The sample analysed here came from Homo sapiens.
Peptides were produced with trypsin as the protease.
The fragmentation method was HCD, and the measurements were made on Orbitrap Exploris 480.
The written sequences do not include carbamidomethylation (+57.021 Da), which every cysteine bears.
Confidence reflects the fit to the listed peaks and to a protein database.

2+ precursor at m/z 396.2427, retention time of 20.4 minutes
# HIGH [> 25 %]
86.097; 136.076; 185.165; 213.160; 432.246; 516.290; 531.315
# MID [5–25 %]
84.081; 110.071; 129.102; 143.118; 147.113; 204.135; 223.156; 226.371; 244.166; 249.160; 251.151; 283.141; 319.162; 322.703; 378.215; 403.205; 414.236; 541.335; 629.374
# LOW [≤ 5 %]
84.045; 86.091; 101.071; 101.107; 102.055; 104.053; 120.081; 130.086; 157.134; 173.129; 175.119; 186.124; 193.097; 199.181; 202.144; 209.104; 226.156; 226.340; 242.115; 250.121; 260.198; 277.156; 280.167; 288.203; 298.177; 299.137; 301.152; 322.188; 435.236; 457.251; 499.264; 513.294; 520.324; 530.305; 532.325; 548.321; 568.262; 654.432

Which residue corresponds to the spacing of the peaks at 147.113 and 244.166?
Gap: 97.053 | Match: proline (P) | Residue mass: 97.053

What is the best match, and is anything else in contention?
HLPSLPK
Confidence: confident, 98%

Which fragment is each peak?
Imm-L/I = 86.097, y1-H2O = 129.102, b2 = 251.151, Imm-H = 110.071, y2 = 244.166, a2 = 223.156, y5 = 541.335, Imm-K-NH3 = 84.081, y1 = 147.113, b5 = 548.321, y1-NH3 = 130.086, b5-H2O = 530.305, y2-H2O = 226.156, Imm-K = 101.107, int LPS = 298.177, int LPS-H2O = 280.167, b4 = 435.236, a5 = 520.324

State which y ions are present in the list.
y1, y2 and y5.

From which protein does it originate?
Sorting nexin-24 (SNX24, Q9Y343), residues 104 to 110.